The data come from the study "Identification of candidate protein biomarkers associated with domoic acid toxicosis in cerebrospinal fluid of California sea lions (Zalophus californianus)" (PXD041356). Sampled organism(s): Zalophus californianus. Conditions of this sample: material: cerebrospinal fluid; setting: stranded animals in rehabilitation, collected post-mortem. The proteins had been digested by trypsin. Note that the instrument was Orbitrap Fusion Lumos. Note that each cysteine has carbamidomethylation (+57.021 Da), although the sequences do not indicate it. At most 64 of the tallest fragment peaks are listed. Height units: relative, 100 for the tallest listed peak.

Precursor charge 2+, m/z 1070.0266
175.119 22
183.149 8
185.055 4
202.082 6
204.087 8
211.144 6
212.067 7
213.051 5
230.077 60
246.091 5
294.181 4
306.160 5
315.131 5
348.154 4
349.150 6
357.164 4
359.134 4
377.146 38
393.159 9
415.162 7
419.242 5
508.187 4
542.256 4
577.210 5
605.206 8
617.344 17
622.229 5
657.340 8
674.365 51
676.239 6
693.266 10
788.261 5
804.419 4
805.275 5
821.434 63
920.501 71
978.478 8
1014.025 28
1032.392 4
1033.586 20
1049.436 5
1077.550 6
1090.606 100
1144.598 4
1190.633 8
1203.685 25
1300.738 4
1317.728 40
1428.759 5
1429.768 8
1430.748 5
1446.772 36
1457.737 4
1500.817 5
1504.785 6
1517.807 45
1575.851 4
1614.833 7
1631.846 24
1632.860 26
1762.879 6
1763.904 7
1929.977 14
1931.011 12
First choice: DNFMNAENLGIVFGPTLMR
How sure: 0.99
Other candidates: none
Modifications: none | Theoretical neutral mass: 2138.0289 Da | Mass error: +4.6 ppm | Intensity explained: 81% | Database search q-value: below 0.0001 | Protein match: Chimaerin (CHN2, A0A6J2BIZ9) | Order not shown by the fragments: D1-N2, P15-T16
Peak annotations: 175.119: y1 +R, 306.160: y2 +M, 419.242: y3 +L, 617.344: y5 +PT, 674.365: y6 +G, 821.434: y7 +F, 920.501: y8 +V, 1033.586: y9 +I, 1090.606: y10 +G, 1203.685: y11 +L, 1317.728: y12 +N, 1446.772: y13 +E, 1517.807: y14 +A, 1631.846: y15 +N, 230.077: b2 +DN, 377.146: b3 +F, 508.187: b4 +M, 622.229: b5 +N, 693.266: b6 +A, 1049.436: b9 +ENL, 657.340: y6-NH3, 1428.759: y13-H2O, 1614.833: y15-NH3, 212.067: b2-H2O, 213.051: b2-NH3, 359.134: b3-H2O, 605.206: b5-NH3, 676.239: b6-NH3, 805.275: b7-NH3, 202.082: a2, 349.150: a3, 246.091: internal MN, 315.131: internal NAE, 393.159: internal NFM, 1429.768: y13-H2O M+1, 1632.860: y15 M+1